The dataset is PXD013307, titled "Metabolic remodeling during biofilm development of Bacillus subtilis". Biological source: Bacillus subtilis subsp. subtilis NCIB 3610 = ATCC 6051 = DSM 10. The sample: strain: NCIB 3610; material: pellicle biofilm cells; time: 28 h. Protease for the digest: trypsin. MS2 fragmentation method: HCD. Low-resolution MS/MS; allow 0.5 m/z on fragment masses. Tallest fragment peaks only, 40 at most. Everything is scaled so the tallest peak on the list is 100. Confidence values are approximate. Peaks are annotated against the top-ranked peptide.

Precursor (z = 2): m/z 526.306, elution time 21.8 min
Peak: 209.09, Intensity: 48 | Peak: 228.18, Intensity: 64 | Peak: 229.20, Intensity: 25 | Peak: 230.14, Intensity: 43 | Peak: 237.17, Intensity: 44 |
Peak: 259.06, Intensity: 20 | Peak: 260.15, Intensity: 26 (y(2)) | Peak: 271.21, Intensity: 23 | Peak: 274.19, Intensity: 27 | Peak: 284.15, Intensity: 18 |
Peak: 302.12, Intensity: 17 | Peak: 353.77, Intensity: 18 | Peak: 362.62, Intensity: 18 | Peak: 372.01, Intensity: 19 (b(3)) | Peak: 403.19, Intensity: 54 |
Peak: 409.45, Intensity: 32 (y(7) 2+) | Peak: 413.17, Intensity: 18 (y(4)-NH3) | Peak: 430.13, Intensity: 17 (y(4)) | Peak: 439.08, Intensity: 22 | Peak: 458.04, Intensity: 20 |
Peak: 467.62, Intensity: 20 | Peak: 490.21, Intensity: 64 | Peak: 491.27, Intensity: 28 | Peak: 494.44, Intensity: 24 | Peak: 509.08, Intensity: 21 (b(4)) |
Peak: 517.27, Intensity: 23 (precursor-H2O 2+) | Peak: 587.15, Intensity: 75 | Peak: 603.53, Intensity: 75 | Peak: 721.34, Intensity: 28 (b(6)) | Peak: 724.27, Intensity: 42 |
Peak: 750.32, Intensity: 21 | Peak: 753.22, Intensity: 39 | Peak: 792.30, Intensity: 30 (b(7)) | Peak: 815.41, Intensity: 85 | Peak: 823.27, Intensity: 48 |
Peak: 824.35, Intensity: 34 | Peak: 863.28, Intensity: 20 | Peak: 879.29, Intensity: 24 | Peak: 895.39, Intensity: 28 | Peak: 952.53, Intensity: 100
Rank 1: YAHHLVAIK
Estimated probability: 0.90
Other candidates: none
Calculated monoisotopic mass: 1050.5974 Da
Explained intensity: 15%
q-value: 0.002
Residues whose order the peaks leave open: Y1-A2, I8-K9